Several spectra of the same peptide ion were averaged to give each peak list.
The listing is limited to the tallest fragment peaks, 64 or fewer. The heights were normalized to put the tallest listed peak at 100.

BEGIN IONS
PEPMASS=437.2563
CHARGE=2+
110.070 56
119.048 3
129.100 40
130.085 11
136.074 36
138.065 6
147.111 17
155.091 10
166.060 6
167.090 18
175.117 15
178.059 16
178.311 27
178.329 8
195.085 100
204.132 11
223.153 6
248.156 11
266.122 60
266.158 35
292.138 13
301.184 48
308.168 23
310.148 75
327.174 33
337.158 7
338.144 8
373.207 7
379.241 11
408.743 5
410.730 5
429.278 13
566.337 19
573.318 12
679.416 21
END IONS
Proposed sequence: GHIHKPGK
Assignment confidence: 99%
Modified residues: none; Intensity explained: 60%; Bonds covered: 7 of 7; Protein's organism: Escherichia coli
Annotation: 110.070: immonium H; 129.100: y1-H2O; 130.085: y1-NH3; 147.111: y1; 167.090: a2; 195.085: b2; 204.132: y2; 266.158: internal-HK; 301.184: y3; 308.168: b3; 327.174: b6-NH3(2+); 379.241: internal-IHK; 408.743: y7(2+); 429.278: y4; 566.337: y5; 573.318: b5; 679.416: y6

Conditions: Material from Escherichia coli was analysed. Precursors were fragmented using HCD.